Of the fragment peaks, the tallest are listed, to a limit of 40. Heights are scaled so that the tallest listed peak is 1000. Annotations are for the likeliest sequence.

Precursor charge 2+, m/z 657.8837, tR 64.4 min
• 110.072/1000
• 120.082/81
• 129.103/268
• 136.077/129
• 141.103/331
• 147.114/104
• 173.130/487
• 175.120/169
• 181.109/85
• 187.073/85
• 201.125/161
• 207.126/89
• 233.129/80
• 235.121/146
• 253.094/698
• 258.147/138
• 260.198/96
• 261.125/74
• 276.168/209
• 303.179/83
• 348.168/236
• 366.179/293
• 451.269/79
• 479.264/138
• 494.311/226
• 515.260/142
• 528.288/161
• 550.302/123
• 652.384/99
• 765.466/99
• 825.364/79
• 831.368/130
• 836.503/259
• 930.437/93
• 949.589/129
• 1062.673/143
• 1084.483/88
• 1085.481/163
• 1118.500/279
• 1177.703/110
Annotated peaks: {"147.114": "y1 +K", "260.198": "y2 +I", "494.311": "y4 +PH", "652.384": "y6 +AS", "765.466": "y7 +I", "836.503": "y8 +A", "949.589": "y9 +I", "1062.673": "y10 +L", "1177.703": "y11 +D", "253.094": "b2 +HD", "366.179": "b3 +L", "479.264": "b4 +I", "550.302": "b5 +A", "528.288": "b10++", "129.103": "y1-H2O", "348.168": "b3-H2O", "451.269": "a4", "207.126": "int(PH-CO)", "235.121": "int(PH)", "110.072": "immonium H"}
What it could be:
  HDLIAIASPHIK (confidence 99%)
PTMs: none
Theoretical neutral mass: 1313.7456 Da
Precursor error: +5.5 ppm
Share of listed intensity explained: 59%
Bonds covered: 9 of 11
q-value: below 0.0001
Protein match: Altered inheritance of mitochondria protein 9, mitochondrial (AIM9, Q5A922)
Order taken from the database: A7-S8, P9-H10

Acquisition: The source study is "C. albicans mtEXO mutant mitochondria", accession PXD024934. organism=Candida albicans. Experimental condition: material: isolated mitochondria; extract: FASP trypsin digest. Protease for the digest: trypsin. The instrument in this experiment was LTQ Orbitrap Elite; ions were fragmented by HCD.